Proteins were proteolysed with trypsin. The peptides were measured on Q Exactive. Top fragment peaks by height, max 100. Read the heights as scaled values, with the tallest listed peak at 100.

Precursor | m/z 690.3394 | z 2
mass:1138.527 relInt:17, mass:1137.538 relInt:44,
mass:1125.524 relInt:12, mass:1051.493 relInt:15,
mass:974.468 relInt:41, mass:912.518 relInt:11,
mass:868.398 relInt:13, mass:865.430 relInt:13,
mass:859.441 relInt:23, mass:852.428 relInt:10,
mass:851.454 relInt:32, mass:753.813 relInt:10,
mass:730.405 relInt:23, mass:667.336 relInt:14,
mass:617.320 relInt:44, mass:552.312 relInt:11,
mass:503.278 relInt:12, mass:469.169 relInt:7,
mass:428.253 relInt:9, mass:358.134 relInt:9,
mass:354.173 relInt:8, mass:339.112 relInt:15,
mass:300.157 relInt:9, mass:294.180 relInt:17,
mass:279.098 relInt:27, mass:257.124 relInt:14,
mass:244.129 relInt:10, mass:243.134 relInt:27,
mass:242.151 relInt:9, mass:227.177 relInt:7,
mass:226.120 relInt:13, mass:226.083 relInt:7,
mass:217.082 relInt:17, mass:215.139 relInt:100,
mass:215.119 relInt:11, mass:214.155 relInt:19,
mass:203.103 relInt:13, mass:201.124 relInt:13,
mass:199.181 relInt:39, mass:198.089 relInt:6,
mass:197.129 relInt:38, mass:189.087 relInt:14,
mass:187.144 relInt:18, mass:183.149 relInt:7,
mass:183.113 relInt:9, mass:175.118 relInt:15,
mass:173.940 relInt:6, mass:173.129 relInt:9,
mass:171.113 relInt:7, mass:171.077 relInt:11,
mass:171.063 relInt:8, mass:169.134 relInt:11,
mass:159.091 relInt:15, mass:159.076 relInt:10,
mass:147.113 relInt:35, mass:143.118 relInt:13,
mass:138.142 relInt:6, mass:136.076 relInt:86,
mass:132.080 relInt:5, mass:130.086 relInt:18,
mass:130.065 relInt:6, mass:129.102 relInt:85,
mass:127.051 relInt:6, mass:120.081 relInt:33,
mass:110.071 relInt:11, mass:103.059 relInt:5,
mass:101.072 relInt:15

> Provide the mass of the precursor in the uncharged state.
First m/z − 1.00728, then × 2: 1378.664 Da.

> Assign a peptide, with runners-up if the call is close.
EIYDELNDQLK, 99%

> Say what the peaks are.
- 215.139: a_2
- 136.076: imm Y
- 129.102: y_1-H2O
- 617.320: y_5
- 1137.538: y_9
- 974.468: y_8
- 147.113: y_1
- 243.134: b_2
- 730.405: y_6
- 859.441: y_7
- 130.086: y_1-NH3
- 101.072: imm Q
- 503.278: y_4
- 300.157: y_5-H2O++
- 358.134: NDQ internal

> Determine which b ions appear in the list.
b2.